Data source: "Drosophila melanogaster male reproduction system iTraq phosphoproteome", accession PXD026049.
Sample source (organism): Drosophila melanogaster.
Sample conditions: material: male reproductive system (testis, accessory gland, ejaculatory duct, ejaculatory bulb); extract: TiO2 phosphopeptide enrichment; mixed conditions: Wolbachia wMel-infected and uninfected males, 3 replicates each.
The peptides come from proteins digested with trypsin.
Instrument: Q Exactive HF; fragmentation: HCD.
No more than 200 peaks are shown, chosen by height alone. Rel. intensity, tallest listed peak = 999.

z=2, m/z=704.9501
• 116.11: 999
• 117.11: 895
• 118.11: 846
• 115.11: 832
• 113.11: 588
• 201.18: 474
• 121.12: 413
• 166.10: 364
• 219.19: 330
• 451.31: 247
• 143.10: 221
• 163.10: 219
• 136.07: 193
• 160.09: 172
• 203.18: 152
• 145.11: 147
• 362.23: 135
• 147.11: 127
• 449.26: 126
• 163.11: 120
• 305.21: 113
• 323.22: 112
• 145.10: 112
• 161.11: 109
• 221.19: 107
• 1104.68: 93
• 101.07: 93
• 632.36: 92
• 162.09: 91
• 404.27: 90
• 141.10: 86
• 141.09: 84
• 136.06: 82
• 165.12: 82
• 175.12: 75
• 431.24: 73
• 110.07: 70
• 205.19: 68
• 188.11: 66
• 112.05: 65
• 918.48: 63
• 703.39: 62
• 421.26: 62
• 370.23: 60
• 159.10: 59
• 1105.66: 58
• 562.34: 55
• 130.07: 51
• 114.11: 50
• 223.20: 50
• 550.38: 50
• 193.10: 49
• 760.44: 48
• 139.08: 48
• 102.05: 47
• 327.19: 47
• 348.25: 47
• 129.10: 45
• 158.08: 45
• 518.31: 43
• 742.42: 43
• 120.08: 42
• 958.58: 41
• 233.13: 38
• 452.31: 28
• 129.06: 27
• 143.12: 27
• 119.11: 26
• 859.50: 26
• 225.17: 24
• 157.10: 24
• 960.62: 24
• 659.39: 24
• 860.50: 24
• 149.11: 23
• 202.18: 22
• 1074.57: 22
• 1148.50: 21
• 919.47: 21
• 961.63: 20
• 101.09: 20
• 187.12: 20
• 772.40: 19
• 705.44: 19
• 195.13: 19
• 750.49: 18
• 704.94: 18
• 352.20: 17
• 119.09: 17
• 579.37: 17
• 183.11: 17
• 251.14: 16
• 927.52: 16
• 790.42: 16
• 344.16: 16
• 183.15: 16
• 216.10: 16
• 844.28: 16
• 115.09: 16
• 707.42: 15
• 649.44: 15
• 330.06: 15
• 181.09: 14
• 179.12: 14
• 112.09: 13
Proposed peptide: [+304.2054]-GSPITVVK[+304.2054]
Probability correct: 0.90
Mods: an iTRAQ 8-plex tag on the N-terminus and an iTRAQ 8-plex tag on K8; Chemical formula: C50[13C]14H113N15[15N]2O17; Calculated monoisotopic mass: 1407.8911 Da; Explained intensity: 51%; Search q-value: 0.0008; Precursor neutral mass: 1407.886 Da; Order not shown by the fragments: P3-I4
Labelled peaks: 113.11 is reporter; 114.11 is reporter; 115.11 is reporter; 116.11 is reporter; 117.11 is reporter; 118.11 is reporter; 119.11 is reporter; 121.12 is reporter; 305.21 is cleaved tag; 362.23 is b_1; 421.26 is a_2; 431.24 is b_2-H2O; 449.26 is b_2; 451.31 is y_1; 452.31 is y_1 iso1; 518.31 is a_3; 550.38 is y_2; 649.44 is y_3; 659.39 is b_4; 704.94 is parent^2+; 705.44 is parent^2+ iso1; 742.42 is b_5-H2O; 750.49 is y_4; 760.44 is b_5; 859.50 is b_6; 860.50 is b_6 iso1; 960.62 is y_6; 961.63 is y_6 iso1